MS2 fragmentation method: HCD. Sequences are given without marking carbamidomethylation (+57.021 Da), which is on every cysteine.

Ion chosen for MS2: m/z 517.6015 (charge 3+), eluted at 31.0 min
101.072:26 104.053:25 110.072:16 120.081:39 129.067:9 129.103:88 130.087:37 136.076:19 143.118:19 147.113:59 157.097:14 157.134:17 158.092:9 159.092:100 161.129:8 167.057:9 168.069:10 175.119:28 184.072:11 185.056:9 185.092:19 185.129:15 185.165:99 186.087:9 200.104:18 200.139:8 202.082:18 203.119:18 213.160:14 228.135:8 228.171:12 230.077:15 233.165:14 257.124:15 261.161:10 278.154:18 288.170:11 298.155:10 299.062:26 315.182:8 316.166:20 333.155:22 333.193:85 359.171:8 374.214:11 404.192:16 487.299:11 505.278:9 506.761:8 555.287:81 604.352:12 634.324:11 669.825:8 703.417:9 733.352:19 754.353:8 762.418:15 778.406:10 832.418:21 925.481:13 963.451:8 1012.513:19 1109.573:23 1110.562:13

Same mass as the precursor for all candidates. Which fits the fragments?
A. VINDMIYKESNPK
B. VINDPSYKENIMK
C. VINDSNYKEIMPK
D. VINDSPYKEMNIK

VINDPSYKENIMK, labeled B. Count of matched b and y ions: 5 for A, 12 for B, 5 for C and 9 for D.

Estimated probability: 0.99
Peak annotations:
147.113: y1 +K
278.154: y2 +M
505.278: y4 +NI
634.324: y5 +E
762.418: y6 +K
925.481: y7 +Y
1012.513: y8 +S
506.761: y8²⁺
1109.573: y9 +P
555.287: y9²⁺
669.825: y11²⁺ +ND
213.160: b2 +VI
129.103: y1-H2O
130.087: y1-NH3
374.214: y3-NH3
185.165: a2
104.053: imm M
136.076: imm Y